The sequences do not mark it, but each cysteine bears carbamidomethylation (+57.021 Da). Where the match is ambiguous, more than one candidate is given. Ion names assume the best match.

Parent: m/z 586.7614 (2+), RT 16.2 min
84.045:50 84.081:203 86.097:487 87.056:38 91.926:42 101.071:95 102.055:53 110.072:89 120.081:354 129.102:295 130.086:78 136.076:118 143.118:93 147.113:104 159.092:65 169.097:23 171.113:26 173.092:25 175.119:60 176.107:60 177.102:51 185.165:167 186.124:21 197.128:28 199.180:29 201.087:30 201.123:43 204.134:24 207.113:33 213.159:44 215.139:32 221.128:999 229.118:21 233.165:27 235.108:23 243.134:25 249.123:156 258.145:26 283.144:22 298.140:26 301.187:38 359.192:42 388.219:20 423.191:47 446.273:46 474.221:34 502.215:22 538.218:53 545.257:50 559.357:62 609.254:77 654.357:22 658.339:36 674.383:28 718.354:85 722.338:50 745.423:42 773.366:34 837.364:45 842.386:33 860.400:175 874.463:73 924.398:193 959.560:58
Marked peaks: a2+ (221.128) | immonium L/I (86.097) | immonium F (120.081) | y1-H2O+ (129.102) | immonium K-NH3 (84.081) | y8+ (924.398) | y8-CH4SO+ (860.400) | b2+ (249.123) | y1+ (147.113) | y1-NH3+ (130.086) | y5+ (609.254) | y4+ (538.218) | immonium E (102.055) | immonium E-H2O (84.045) | y5-CH4SO+ (545.257) | y6+ (722.338) | y3+ (423.191) | y7+ (837.364) | internal DL-CO (201.123) | y3-CH4SO+ (359.192) | y6-CH4SO+ (658.339) | y4-CH4SO+ (474.221) | y7-CH4SO+ (773.366) | internal FS-CO (207.113) | y2-H2O+ (258.145) | internal FS (235.108) | internal DL (229.118)
Top hit: TFSDLADM[+15.9949]EK - 99%
PTMs: oxidation on M8
Elemental formula: C49H77N11O20S
Error: +1.3 ppm
Matched intensity: 68%
Species: Coprothermobacter proteolyticus
Measured neutral mass: 1171.508 Da

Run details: Digest: trypsin. Instrument: Q Exactive; fragmentation: HCD.